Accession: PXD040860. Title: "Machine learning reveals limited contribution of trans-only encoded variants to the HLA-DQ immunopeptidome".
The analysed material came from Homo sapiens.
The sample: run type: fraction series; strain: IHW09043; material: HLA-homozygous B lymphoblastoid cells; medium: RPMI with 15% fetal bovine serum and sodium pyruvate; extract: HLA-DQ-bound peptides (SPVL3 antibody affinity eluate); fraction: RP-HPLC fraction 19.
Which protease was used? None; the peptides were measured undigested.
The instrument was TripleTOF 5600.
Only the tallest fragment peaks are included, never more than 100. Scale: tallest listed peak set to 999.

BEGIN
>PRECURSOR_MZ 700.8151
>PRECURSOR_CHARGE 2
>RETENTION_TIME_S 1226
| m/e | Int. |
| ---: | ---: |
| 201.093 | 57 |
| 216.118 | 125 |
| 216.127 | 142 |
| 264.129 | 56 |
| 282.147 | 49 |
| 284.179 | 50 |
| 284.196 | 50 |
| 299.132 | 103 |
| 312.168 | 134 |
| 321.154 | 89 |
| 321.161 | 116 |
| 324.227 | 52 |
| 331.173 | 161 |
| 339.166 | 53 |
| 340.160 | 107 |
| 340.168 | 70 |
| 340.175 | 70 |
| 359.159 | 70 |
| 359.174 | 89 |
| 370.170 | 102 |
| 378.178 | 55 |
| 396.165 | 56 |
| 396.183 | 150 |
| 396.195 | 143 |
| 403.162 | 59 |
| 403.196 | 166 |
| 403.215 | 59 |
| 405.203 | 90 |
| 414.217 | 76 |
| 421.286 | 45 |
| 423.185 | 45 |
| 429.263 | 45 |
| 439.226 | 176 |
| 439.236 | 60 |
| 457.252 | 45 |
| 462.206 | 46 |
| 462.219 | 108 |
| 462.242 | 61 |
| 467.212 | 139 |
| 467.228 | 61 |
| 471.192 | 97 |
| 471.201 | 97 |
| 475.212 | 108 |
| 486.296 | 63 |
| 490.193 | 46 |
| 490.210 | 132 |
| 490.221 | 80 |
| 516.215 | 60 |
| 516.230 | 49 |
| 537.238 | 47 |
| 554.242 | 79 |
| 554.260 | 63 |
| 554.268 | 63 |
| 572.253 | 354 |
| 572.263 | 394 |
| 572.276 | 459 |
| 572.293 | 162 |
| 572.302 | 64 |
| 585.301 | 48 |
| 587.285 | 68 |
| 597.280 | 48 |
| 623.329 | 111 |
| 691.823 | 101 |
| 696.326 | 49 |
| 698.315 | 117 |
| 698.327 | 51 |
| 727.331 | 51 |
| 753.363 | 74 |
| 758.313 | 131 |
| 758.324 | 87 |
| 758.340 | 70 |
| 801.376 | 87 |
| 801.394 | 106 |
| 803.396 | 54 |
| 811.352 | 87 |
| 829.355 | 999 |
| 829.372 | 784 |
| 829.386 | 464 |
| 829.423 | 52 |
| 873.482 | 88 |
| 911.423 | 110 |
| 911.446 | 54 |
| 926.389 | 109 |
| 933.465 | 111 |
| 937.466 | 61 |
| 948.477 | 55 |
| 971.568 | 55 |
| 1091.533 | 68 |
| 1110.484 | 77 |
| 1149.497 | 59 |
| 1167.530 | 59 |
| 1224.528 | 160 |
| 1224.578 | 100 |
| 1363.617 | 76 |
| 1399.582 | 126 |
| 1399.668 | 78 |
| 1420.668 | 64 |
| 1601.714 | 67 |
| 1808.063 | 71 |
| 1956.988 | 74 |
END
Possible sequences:
- MPGGFPGGGAPPSGGAS (0.90)
PTMs: none
Elemental formula: C60H89N17O20S
Monoisotopic mass: 1399.6190 Da
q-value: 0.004
From protein: Heat shock cognate 71 kDa protein (HSPA8, P11142)
Taxon: Homo sapiens
Measured neutral mass: 1399.616 Da
Annotated peaks:
ion	m/z
y6	475.212
b5	490.210
y7-18	554.260
y7	572.263
precursor-18^2+	691.823
b9	758.324
b10-18	811.352
b10	829.372
y12	911.423
b13	1110.484
b14-18	1149.497
b14	1167.530
b15	1224.528